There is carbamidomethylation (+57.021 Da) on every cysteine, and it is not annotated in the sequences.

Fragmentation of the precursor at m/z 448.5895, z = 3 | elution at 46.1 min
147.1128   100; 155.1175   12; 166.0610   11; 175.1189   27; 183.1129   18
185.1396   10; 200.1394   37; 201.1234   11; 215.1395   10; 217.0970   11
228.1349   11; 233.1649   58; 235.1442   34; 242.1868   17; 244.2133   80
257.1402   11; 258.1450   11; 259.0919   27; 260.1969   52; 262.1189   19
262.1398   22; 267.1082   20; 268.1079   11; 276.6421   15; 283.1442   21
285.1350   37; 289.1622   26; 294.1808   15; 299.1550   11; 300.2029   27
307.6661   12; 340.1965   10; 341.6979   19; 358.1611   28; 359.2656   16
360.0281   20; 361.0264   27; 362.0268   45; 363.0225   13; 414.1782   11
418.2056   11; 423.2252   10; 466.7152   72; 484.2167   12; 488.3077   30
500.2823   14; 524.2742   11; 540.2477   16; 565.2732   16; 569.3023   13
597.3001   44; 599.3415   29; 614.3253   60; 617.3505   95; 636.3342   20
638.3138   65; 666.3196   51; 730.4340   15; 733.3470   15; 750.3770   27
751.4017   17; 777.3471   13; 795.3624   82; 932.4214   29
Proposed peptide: IKGSNNIEEVLK
How sure: secure
Calculated mass: 1342.7456 Da | Error: +0.8 ppm | Matched intensity: 30% | Bond coverage: 8 of 11 | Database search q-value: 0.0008 | Order not fixed by the main ion series: I1-K2, G3-N5
Identified fragments:
* 147.1128 = y1+
* 242.1868 = b2+
* 260.1969 = y2+
* 299.1550 = b6-NH3++
* 307.6661 = b6++
* 358.1611 = internal-EEV
* 359.2656 = y3+
* 488.3077 = y4+
* 500.2823 = b5+
* 597.3001 = b6-NH3+
* 599.3415 = y5-H2O+
* 614.3253 = b6+
* 617.3505 = y5+
* 730.4340 = y6+
Likely co-fragmented peptide: VYFHETFENR, charge 3, m/z 447.88; its peaks: y1+ 175.1189, y2+ 289.1622, y3+ 418.2056, y4+ 565.2732, y5+ 666.3196, y6+ 795.3624, y7+ 932.4214

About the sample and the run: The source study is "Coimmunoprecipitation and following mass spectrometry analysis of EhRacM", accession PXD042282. Material from Entamoeba histolytica HM-1:IMSS was analysed. The sample: strain: HM-1:IMSS; material: trophozoites; genotype: empty vector (pEhEx-HA mock); treatment: DSP crosslinking; medium: BIS medium; extract: anti-HA co-immunoprecipitation eluate. Digestion enzyme: trypsin. Run on Orbitrap Fusion Lumos.